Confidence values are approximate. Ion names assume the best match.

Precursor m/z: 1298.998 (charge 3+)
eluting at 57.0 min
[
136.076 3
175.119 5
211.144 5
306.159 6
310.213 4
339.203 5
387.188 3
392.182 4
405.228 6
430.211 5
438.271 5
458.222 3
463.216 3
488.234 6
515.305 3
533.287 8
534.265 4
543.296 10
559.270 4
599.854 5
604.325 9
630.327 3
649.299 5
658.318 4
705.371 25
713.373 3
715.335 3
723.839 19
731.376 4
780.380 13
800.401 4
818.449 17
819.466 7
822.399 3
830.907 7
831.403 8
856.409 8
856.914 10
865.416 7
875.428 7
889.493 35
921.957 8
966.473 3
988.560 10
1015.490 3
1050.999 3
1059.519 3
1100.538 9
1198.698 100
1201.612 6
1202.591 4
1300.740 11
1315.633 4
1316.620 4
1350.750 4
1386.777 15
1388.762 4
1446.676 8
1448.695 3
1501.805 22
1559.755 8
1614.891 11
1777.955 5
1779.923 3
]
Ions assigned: Imm-Y (136.076) | y1 (175.119) | int PL (211.144) | y2 (306.159) | int PLV (310.213) | int SIAD (387.188) | int YLD (392.182) | y3 (405.228) | b4 (430.211) | int DAYL (463.216) | y4 (533.287) | b5 (543.296) | y11²⁺ (599.854) | y5 (604.325) | b6 (630.327) | y6 (705.371) | b7 (731.376) | b8-H2O (800.401) | y7 (818.449) | b9 (875.428) | y8 (889.493) | y9 (988.560) | b12 (1100.538) | y11 (1198.698) | b14 (1315.633) | y13 (1386.777) | b15 (1446.676) | y14 (1501.805) | b16 (1559.755) | y15 (1614.891) | y16 (1777.955)
Proposed peptides: {"VGVC(pam)ISTSGPGATNMITSIADAYLDSTPLVAITAQVMR": "medium"}

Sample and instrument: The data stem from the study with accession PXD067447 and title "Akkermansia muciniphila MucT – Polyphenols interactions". Sample species: Akkermansia muciniphila ATCC BAA-835. Experimental condition: strain: MucT (ATCC BAA-835); material: cells; medium: basal medium; treatment: vehicle control; time: 12 h. Digestion protease: trypsin. Fragmentation by HCD; spectra measured on Orbitrap Exploris 480.